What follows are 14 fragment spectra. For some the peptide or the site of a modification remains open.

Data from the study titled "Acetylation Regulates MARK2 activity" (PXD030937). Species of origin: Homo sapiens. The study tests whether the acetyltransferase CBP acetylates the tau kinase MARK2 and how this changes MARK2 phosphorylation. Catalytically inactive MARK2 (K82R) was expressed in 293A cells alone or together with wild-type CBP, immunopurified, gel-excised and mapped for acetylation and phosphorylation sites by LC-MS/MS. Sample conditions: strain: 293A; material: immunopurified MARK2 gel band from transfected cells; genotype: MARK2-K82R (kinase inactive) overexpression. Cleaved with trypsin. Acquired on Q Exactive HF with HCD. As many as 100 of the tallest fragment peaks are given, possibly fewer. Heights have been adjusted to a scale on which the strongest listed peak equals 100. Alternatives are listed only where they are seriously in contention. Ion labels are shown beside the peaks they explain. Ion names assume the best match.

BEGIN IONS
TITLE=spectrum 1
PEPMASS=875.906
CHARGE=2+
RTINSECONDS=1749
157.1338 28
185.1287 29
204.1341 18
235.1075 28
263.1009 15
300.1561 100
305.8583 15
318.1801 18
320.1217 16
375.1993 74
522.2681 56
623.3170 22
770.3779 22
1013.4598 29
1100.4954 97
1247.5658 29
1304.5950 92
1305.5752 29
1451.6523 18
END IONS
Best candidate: no peptide assigned

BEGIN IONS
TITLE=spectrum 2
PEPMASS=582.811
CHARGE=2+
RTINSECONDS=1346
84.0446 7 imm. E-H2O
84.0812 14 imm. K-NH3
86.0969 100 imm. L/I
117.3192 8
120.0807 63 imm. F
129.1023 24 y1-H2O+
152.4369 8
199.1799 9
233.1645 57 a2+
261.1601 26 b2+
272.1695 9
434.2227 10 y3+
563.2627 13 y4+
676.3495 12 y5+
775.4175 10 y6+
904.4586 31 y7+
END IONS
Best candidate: LFEVIETE[+57.0215]K
Assignment confidence: fair

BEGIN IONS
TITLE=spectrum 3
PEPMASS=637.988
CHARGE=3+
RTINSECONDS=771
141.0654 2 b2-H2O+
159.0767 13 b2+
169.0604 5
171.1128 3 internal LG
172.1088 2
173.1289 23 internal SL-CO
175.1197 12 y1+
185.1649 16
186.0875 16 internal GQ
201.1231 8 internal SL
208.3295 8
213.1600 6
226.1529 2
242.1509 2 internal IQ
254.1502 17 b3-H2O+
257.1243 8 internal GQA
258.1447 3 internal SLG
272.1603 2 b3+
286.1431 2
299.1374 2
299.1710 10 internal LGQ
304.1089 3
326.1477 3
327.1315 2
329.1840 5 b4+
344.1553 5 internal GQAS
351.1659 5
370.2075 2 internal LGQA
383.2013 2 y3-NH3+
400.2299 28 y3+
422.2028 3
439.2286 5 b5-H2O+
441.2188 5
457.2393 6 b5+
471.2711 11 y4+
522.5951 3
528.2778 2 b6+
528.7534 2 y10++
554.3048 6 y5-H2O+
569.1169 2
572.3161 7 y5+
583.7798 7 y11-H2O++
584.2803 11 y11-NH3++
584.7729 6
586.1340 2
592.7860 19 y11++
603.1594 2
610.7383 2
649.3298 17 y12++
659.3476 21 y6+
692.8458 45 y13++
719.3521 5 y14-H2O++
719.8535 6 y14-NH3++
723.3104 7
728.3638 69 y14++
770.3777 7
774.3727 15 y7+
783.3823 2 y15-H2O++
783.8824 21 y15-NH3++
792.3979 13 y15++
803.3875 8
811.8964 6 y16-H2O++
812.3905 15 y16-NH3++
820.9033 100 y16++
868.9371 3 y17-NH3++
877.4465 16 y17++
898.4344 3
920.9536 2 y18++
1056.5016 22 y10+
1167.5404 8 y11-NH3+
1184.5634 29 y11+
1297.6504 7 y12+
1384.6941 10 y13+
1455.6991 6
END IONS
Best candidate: ASLGQASIQN[-17.0265]GKDSTAPQR
Assignment confidence: fair

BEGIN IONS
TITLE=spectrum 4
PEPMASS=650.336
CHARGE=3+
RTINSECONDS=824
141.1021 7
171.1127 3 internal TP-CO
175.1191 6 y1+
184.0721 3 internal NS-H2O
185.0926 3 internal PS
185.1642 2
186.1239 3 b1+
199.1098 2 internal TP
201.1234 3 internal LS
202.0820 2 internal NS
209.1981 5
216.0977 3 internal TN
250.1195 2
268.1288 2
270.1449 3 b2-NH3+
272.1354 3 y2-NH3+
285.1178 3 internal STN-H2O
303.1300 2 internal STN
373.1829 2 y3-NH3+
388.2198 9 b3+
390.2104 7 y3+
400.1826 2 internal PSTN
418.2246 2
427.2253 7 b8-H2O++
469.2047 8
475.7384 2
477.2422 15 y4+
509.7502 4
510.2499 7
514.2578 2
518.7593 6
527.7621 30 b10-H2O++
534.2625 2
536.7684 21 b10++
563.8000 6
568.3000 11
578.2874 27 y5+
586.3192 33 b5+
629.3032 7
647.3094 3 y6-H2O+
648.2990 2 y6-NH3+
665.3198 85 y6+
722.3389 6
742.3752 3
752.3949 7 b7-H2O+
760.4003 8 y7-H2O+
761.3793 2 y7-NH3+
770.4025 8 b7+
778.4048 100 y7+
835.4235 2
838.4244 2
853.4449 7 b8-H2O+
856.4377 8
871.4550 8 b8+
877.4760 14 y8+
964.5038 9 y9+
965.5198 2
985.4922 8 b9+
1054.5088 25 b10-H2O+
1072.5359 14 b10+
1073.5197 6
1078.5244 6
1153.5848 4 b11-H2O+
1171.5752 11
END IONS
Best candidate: [+57.0215]-KTTPTPSTNSVLSTSTNR
Assignment confidence: fair
Competing matches: K[+57.0215]TTPTPSTNSVLSTSTNR [speculative]

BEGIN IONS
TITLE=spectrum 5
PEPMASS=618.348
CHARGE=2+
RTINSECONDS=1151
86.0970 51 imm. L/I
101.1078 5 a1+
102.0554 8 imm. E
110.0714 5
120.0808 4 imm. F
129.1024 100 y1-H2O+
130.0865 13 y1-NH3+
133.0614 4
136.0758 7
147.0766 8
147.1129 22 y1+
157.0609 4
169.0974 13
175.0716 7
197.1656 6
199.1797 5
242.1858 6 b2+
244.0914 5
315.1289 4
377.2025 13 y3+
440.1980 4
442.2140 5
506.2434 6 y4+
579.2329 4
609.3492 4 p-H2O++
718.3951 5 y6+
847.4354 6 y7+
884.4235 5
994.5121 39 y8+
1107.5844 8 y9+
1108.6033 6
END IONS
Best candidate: KLFEVIETEK
Assignment confidence: firm
Chemical formula: C57H94N12O18; Bonds covered: 7 of 9; Residues the ladder does not order: V5-I6, T8-E9

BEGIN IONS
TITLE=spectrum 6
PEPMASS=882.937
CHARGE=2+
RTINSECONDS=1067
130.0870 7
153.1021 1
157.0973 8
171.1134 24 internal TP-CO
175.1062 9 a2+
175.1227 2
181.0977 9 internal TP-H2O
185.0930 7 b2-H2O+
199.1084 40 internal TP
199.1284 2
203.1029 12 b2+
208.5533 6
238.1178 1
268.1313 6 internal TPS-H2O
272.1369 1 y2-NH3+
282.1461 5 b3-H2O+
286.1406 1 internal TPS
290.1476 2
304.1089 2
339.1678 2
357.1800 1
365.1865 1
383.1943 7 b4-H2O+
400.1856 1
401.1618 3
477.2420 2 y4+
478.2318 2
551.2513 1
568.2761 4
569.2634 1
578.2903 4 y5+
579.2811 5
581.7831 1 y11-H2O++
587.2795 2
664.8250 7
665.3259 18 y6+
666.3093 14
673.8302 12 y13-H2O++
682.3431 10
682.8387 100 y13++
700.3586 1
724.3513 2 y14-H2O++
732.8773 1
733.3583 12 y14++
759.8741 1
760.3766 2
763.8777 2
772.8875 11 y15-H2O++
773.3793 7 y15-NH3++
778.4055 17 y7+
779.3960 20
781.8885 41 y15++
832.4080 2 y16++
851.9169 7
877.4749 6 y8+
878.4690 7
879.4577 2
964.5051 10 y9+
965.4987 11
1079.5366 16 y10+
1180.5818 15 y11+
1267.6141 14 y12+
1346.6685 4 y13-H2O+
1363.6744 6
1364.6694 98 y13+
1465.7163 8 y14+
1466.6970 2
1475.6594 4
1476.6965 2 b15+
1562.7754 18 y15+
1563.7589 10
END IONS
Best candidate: TTPTPSTN[+0.9840]SVLSTSTNR
Assignment confidence: good
Competing matches: TTPTPSTNSVLSTSTN[+0.9840]R [speculative]
Chemical formula: C71H121N21O31; Bonds covered: 14 of 16; Residues the ladder does not order: S14-T15, N16-R17

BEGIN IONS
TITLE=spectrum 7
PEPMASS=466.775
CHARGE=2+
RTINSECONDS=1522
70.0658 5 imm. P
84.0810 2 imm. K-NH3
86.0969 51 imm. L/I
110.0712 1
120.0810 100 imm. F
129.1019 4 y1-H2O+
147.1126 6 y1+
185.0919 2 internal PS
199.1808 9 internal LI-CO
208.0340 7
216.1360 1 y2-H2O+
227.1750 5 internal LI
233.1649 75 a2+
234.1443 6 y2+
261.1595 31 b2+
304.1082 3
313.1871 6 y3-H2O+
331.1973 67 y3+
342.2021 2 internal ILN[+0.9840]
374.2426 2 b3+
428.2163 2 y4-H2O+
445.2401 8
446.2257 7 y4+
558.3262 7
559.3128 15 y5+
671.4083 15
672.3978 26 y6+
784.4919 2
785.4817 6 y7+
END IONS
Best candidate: FLILN[+0.9840]PSK
Assignment confidence: good
Chemical formula: C45H73N9O12; Bonds covered: 7 of 7; Residues the ladder does not order: none

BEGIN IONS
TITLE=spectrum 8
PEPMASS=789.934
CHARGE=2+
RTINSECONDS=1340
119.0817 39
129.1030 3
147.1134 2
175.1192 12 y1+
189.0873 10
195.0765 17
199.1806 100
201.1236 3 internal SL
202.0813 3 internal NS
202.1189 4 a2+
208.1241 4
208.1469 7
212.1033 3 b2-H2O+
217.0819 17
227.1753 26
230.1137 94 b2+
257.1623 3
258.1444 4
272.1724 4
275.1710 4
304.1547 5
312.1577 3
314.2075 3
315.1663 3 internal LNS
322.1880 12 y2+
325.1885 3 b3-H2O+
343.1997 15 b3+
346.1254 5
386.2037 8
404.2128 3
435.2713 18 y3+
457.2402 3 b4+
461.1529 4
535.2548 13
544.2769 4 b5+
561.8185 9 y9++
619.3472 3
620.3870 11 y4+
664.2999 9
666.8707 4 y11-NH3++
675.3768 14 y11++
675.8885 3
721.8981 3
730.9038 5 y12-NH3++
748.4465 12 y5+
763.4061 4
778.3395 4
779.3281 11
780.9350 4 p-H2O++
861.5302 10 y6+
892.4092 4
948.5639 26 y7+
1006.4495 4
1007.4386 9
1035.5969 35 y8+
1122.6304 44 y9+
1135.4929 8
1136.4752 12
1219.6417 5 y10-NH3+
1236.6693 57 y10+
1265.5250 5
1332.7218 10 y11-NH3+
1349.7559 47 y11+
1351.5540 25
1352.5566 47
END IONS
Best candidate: TQLNSSSLQK[+57.0215]LFR
Assignment confidence: good
Chemical formula: C68H115N21O22; Bonds covered: 11 of 12; Residues the ladder does not order: T1-Q2

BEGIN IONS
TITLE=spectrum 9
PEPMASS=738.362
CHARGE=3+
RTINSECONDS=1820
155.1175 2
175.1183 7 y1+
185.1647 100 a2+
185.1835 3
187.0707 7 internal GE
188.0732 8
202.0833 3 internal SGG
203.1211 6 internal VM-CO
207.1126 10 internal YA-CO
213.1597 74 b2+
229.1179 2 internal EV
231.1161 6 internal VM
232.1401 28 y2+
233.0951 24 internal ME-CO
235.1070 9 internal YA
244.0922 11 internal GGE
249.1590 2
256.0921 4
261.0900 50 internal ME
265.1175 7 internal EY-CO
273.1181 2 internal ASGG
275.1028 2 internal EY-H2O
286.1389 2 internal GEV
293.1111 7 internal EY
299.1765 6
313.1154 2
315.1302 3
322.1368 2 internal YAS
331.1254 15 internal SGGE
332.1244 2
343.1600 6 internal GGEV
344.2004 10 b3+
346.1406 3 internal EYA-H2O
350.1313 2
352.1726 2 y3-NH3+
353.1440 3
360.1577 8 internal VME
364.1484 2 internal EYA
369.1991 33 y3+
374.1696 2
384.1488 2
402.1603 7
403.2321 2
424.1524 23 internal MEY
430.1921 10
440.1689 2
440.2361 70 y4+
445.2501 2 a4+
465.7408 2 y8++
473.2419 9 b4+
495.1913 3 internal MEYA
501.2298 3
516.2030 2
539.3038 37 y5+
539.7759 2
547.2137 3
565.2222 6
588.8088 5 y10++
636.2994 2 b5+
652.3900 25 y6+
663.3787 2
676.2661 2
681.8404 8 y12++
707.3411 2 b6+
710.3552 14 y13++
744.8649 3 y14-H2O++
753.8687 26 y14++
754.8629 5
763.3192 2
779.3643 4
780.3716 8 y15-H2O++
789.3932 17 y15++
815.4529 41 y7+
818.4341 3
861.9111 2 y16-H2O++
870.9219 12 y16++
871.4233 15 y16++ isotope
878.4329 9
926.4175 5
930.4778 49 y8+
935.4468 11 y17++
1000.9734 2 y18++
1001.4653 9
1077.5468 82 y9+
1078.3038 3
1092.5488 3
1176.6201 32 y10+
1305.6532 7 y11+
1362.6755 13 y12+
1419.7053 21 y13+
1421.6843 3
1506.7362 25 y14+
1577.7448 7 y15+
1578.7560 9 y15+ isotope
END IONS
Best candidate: LVMEYASGGEVFDYLVAHGR
Assignment confidence: firm
Chemical formula: C100H149N25O30S; Bonds covered: 18 of 19; Residues the ladder does not order: L1-V2

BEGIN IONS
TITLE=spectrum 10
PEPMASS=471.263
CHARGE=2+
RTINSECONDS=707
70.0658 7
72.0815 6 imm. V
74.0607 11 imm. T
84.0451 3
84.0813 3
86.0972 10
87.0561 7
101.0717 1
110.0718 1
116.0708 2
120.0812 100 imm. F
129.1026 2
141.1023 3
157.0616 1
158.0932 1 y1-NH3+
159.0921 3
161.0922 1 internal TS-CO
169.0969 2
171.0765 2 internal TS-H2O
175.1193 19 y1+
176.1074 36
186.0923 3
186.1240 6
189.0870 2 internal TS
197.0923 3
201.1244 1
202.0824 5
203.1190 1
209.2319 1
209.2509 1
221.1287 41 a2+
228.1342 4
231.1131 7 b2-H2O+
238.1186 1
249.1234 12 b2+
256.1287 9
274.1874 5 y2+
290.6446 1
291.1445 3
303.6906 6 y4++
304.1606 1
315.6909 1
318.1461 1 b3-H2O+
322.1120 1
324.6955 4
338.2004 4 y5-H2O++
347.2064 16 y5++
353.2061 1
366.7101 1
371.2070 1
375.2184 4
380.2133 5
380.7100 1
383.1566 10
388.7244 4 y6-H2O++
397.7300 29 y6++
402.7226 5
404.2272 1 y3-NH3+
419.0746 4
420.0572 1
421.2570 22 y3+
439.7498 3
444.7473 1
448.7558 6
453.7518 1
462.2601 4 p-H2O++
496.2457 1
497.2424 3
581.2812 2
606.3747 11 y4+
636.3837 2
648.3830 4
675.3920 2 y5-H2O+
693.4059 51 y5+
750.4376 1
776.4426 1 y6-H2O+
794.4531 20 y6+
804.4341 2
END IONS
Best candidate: FTSK[+57.0215]FVR
Assignment confidence: good
Chemical formula: C44H68N12O11; Bonds covered: 6 of 6; Residues the ladder does not order: none

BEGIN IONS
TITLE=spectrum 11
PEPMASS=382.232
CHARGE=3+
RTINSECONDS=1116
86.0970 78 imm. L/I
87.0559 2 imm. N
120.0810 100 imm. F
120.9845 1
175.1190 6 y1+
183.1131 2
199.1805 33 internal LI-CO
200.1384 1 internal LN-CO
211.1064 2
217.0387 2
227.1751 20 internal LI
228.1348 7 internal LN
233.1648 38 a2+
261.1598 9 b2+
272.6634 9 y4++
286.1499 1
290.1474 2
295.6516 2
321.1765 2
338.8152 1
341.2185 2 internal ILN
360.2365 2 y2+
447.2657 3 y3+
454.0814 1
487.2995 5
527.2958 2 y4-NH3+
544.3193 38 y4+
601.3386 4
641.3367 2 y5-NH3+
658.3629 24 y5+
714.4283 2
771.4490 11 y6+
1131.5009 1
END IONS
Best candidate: FLILNPSK[+57.0215]R
Assignment confidence: good
Chemical formula: C53H89N15O13; Bonds covered: 7 of 8; Residues the ladder does not order: F1-L2

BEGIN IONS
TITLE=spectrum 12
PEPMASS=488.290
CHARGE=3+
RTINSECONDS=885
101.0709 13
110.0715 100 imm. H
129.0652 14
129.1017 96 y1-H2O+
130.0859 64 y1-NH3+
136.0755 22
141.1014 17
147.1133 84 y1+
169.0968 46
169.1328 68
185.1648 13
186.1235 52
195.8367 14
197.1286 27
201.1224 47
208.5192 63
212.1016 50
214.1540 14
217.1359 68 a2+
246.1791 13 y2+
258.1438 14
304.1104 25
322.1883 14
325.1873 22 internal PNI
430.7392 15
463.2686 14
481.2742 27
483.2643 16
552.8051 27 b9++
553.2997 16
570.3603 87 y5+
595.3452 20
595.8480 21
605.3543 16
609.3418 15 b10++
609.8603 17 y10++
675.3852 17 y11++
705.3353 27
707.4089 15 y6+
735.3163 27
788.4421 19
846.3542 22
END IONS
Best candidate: IMK[+57.0215]VLNHPNIVK
Assignment confidence: tentative
Competing matches: IMKVLNH[+57.0215]PNIVK [speculative]

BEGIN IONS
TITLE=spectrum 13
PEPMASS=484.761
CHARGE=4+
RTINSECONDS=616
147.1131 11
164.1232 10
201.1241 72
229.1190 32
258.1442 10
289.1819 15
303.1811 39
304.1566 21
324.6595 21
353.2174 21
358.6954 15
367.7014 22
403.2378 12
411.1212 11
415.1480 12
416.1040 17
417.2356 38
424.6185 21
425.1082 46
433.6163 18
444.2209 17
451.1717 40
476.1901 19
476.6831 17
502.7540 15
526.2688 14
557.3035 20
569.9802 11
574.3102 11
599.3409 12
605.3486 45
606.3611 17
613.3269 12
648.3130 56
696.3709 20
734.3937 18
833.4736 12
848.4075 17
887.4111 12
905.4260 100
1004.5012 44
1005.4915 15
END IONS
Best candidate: no reliable match

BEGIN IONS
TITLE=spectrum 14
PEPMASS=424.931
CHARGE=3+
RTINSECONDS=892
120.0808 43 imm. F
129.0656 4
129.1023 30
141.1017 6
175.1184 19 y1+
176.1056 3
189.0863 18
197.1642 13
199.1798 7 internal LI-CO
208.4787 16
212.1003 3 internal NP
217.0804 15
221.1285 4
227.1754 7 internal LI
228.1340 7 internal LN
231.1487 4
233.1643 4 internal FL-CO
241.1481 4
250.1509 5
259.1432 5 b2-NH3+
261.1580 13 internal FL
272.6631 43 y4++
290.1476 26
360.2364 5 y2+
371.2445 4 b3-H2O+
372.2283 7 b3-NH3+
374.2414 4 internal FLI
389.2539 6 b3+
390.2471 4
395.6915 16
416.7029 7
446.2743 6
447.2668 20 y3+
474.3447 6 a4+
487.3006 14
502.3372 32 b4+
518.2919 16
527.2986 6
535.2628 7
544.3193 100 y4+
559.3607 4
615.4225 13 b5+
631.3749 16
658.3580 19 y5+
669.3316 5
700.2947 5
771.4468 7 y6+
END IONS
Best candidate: KFLILNPSK[+57.0215]R
Assignment confidence: good
Chemical formula: C59H101N17O14; Bonds covered: 7 of 9; Residues the ladder does not order: K1-L3